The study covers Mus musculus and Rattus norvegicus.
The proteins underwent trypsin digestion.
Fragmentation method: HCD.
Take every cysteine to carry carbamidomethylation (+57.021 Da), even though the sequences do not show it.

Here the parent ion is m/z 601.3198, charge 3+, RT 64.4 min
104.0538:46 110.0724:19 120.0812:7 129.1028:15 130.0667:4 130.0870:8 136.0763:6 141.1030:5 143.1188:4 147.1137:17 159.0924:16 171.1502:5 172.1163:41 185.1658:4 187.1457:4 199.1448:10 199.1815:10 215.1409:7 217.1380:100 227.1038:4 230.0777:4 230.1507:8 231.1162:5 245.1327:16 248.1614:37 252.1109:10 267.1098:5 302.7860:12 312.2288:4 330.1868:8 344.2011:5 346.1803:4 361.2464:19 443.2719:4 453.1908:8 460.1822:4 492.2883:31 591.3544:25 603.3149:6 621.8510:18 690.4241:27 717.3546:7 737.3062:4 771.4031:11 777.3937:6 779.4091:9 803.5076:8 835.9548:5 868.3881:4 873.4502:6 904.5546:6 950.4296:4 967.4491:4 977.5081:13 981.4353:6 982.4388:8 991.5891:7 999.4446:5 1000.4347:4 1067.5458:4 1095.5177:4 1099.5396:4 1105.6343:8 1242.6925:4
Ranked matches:
1. MLWEHNSTIVVMLTK [99%]
PTMs: none; Molecular formula: C81H132N20O22S2; Calculated mass: 1800.9266 Da; Backbone bonds with an ion: 13 of 14; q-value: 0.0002; Neutral mass: 1800.938 Da; Order taken from the database: W3-E4
Assigned peaks:
| m/z | ion |
|---|---|
| 147.1137 | y1 |
| 248.1614 | y2 |
| 361.2464 | y3 |
| 492.2883 | y4 |
| 591.3544 | y5 |
| 690.4241 | y6 |
| 803.5076 | y7 |
| 904.5546 | y8 |
| 991.5891 | y9 |
| 1105.6343 | y10 |
| 1242.6925 | y11 |
| 621.8510 | y11++ |
| 779.4091 | y13++ |
| 835.9548 | y14++ |
| 245.1327 | b2 |
| 999.4446 | b8 |
| 129.1028 | y1-H2O |
| 130.0870 | y1-NH3 |
| 230.1507 | y2-H2O |
| 981.4353 | b8-H2O |
| 217.1380 | a2 |
| 171.1502 | int(VV-CO) |
| 187.1457 | int(TI-CO) |
| 199.1448 | int(VV) |
| 215.1409 | int(TI) |
| 231.1162 | int(VM) |
| 252.1109 | int(HN) |
| 267.1098 | int(EH) |
| 312.2288 | int(IVV) |
| 330.1868 | int(VVM) |
| 344.2011 | int(VML) |
| 346.1803 | int(MLT) |
| 443.2719 | int(IVVM) |
| 453.1908 | int(WEH) |
| 104.0538 | immonium M |
| 110.0724 | immonium H |
| 159.0924 | immonium W |
| 982.4388 | b8-H2O isotope |